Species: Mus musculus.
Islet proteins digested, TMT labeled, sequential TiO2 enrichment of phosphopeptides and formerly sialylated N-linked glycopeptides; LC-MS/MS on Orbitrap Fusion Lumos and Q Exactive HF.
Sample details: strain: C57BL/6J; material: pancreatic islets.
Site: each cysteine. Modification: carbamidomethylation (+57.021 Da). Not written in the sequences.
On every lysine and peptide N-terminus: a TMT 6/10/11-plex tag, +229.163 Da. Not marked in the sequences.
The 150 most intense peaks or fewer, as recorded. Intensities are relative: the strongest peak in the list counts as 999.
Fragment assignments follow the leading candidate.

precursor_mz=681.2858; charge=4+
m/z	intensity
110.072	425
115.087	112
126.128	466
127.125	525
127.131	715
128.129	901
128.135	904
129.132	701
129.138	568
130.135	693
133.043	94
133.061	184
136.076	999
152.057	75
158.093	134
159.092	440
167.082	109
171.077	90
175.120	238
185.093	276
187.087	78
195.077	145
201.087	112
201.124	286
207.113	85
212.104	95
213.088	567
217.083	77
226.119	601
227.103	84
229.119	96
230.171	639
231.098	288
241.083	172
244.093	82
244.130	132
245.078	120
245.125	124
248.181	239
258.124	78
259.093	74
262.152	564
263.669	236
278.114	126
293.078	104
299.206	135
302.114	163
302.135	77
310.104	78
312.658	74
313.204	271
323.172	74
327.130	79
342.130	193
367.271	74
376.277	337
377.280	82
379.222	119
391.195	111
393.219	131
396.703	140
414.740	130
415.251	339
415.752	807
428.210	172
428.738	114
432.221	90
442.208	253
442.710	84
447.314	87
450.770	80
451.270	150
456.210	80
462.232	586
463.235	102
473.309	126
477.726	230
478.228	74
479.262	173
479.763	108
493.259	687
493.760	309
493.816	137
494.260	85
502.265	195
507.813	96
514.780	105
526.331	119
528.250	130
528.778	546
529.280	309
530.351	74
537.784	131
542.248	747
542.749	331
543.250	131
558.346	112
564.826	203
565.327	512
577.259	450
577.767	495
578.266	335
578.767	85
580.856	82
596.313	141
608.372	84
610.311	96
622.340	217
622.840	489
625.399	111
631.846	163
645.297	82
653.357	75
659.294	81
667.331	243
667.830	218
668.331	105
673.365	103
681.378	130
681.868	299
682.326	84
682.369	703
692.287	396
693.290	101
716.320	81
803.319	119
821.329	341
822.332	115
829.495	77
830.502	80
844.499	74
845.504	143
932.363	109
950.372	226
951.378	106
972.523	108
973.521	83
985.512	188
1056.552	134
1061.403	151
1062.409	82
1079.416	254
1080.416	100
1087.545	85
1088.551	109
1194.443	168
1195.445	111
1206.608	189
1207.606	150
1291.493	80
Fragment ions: 175.12: y1 +R, 262.15: y2 +S, 391.20: y3 +E, 462.23: y4 +A, 577.26: y5 +D, 692.29: y6 +D, 821.33: y7 +E, 950.37: y8 +E, 1079.42: y9 +E, 1194.44: y10 +D, 1291.49: y11 +P, 312.66: b3 2+ +RAS[Phospho], 442.21: b5 2+ +VC, 477.73: b6 2+ +A, 542.25: b7 2+ +E, 577.77: b8 2+ +A, 659.29: b9 2+ +Y, 716.32: b10 2+ +N, 158.09: y1-NH3, 245.13: y2-NH3, 803.32: y7-H2O, 932.36: y8-H2O, 1061.40: y9-H2O, 526.33: b3-H3PO4, 263.67: b3-H3PO4 2+, 625.40: b4-H3PO4, 313.20: b4-H3PO4 2+, 393.22: b5-H3PO4 2+, 428.74: b6-H3PO4 2+, 985.51: b7-H3PO4, 493.26: b7-H3PO4 2+, 1056.55: b8-H3PO4, 528.78: b8-H3PO4 2+, 610.31: b9-H3PO4 2+, 667.33: b10-H3PO4 2+, 596.31: a3, 185.09: int PD-CO, 201.09: int AE, 212.10: int NP, 213.09: int PD, 217.08: int ES, 231.10: int EE-CO, 241.08: int EE-H2O, 245.08: int DE, 259.09: int EE, 278.11: int YN, 327.13: int NPD, 342.13: int PDE, 133.04: immonium C(cam), 136.08: immonium Y, 230.17: cleaved tag, 126.13: reporter ion, 127.13: reporter ion, 127.13: reporter ion, 128.13: reporter ion, 128.14: reporter ion, 129.13: reporter ion, 129.14: reporter ion, 130.14: reporter ion, 442.71: b5 2+ isotope, 463.24: y4 isotope, 478.23: b6 2+ isotope, 493.76: b7-H3PO4 2+ isotope, 494.26: b7-H3PO4 2+ 2nd isotope, 529.28: b8-H3PO4 2+ isotope, 542.75: b7 2+ isotope, 543.25: b7 2+ 2nd isotope, 578.27: b8 2+ isotope, 578.77: b8 2+ 2nd isotope, 667.83: b10-H3PO4 2+ isotope, 668.33: b10-H3PO4 2+ 2nd isotope, 693.29: y6 isotope, 822.33: y7 isotope, 951.38: y8 isotope, 1062.41: y9-H2O isotope, 1080.42: y9 isotope, 1195.45: y10 isotope
Assignment: RAS[Phospho]VCAEAYNPDEEEDDAESR
Confidence: confident
PTMs: phosphorylation on S3
Elemental formula: C103[13C]4H166N30[15N]O48PS
Calculated mass: 2721.1064 Da
Mass error: +2.8 ppm
Bonds covered: 17 of 20
Protein: cAMP-dependent protein kinase type II-beta regulatory subunit (Prkar2b, P31324)
Protein positions: 110-130
Neutral mass: 2721.114 Da